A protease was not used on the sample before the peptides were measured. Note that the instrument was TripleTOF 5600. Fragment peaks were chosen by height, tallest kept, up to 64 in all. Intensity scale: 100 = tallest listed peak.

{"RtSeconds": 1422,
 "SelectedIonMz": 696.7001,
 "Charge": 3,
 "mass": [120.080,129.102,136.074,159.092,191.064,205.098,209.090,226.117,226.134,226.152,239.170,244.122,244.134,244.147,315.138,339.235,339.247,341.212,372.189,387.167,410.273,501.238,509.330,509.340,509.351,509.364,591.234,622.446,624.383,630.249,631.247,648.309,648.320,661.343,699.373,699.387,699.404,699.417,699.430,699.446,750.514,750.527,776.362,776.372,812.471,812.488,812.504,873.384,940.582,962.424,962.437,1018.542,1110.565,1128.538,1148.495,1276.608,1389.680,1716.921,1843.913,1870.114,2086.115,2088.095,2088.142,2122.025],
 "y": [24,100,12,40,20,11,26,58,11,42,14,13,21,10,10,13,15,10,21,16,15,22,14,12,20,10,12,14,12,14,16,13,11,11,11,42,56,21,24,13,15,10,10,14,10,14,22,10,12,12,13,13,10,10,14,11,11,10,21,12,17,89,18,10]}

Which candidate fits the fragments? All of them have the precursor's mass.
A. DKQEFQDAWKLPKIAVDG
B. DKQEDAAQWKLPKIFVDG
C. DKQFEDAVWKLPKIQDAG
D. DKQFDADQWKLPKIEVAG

Answer: A
b and y ions matched in the spectrum: 14 for A, 5 for B, 4 for C and 3 for D.

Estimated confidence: 0.99
Marked peaks:
  2088.095 p
  226.117 b2-H2O
  699.404 y7
  159.092 Imm-W
  120.080 Imm-F
  501.238 b4
  372.189 b3
  244.134 b2
  509.351 internal PKIAV
  191.064 y2
  410.273 internal PKIA
  812.488 y8
  1148.495 b9
  648.309 b5
  339.235 internal KLP
  962.424 b8
  940.582 y9
  1276.608 b10
  1389.680 b11
  1716.921 y15
  873.384 b7-H2O
  776.362 b6
  341.212 y7-H2O^2